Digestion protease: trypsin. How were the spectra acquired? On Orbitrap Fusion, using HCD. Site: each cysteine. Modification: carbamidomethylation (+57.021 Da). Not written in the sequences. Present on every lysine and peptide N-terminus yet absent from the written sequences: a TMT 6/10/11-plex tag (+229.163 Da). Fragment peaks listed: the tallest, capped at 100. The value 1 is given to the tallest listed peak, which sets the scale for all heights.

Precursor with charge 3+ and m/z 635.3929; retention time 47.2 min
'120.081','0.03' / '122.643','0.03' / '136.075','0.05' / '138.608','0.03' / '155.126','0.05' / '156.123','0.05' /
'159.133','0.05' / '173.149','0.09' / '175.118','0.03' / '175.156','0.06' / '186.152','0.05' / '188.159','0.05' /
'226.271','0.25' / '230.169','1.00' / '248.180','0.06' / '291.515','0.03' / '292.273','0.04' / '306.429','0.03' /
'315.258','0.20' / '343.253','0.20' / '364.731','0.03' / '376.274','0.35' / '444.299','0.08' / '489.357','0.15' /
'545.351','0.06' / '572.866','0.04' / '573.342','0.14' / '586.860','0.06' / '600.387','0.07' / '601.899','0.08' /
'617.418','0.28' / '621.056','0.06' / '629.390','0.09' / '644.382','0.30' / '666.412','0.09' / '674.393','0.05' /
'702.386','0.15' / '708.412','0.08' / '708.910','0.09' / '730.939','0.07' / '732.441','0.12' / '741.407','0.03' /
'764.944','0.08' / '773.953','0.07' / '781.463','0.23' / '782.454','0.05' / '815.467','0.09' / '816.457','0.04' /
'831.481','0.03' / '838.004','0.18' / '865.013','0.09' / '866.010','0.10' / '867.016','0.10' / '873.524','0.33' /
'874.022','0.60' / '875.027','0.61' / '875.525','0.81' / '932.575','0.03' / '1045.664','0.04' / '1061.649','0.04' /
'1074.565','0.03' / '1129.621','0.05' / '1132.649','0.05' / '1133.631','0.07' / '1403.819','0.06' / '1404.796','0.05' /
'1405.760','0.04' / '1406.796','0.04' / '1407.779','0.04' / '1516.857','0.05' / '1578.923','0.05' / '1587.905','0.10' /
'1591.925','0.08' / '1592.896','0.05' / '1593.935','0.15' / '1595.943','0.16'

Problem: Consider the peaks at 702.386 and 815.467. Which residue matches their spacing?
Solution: The step is 113.081; leucine or isoleucine (L/I) has residue mass 113.084 and matches it.

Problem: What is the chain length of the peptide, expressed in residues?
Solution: Length: 10 residues.

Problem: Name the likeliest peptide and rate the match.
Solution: LTEELKDQLK (0.99)

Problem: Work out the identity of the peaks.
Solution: [(230.169, "intact tag"), (315.258, "a1"), (343.253, "b1"), (376.274, "y1"), (444.299, "b2"), (489.357, "y2"), (545.351, "y5^2+"), (573.342, "b3"), (586.860, "b6^2+"), (600.387, "y3-NH3"), (601.899, "y6^2+"), (617.418, "y3"), (629.390, "precursor-H2O^3+"), (644.382, "b7^2+"), (666.412, "y7^2+"), (674.393, "a4"), (702.386, "b4"), (708.412, "b8^2+"), (708.910, "b8^2+ M+1"), (730.939, "y8^2+"), (732.441, "y4"), (764.944, "b9^2+"), (781.463, "y9^2+"), (815.467, "b5")]

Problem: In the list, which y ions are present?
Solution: y1, y2, y3, y4, y5, y6, y7, y8 and y9.

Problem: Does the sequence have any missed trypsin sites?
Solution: Missed cleavage count: 1; located after K6.

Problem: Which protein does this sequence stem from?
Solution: Uveal autoantigen with coiled-coil domains and ankyrin repeats (UACA, Q9BZF9), residues 538 to 547.

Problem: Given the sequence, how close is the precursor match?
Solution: The calculated m/z is 635.3939, so the error is -1.6 ppm.